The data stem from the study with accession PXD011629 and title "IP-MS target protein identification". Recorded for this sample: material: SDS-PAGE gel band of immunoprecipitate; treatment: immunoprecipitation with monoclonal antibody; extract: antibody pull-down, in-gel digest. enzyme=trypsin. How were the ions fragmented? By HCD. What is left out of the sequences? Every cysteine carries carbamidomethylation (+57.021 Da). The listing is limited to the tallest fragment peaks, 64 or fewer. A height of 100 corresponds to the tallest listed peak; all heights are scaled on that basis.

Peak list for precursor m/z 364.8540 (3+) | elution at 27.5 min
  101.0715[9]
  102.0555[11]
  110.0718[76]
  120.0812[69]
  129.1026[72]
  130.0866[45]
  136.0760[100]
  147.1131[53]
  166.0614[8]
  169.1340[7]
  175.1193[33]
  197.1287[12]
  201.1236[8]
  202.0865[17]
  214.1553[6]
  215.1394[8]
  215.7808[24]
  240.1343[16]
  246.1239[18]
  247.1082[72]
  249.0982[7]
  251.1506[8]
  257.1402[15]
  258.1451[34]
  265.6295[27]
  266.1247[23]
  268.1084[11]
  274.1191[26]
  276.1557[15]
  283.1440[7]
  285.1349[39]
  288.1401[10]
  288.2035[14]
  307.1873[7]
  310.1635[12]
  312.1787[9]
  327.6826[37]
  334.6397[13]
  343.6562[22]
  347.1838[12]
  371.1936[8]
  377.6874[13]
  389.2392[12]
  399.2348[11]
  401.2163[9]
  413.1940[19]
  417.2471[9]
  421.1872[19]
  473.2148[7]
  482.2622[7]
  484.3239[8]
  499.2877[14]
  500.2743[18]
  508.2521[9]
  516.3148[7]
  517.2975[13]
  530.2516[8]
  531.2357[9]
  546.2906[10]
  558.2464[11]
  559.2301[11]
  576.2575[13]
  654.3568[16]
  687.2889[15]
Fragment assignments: 147.11 (y1 +K), 276.16 (y2 +E), 389.24 (y3 +L), 517.30 (y4 +Q), 654.36 (y5 +H), 327.68 (y5^2+), 401.22 (y6^2+ +F), 576.26 (b4), 129.10 (y1-H2O), 130.09 (y1-NH3), 258.15 (y2-H2O), 499.29 (y4-H2O), 500.27 (y4-NH3), 274.12 (b2-H2O), 421.19 (b3-H2O), 558.25 (b4-H2O), 559.23 (b4-NH3), 687.29 (b5-NH3), 343.66 (b5-H2O^2+), 101.07 (a1), 257.14 (int(FH-CO)), 266.12 (int(HQ)), 285.13 (int(FH)), 371.19 (int(QLE)), 413.19 (int(FHQ)), 508.25 (int(HQLE)), 102.06 (imm. E), 110.07 (imm. H), 120.08 (imm. F), 136.08 (imm. Y)
Best hit: QYFHQLEK
Probability: 99%
Modifications: none
Elemental formula: C51H73N13O14
Error: +0.2 ppm
Matched intensity: 65%
Cleavages seen: 6 of 7
Protein's organism: Homo sapiens
Precursor neutral mass: 1091.540 Da
Order not shown by the fragments: Q1-Y2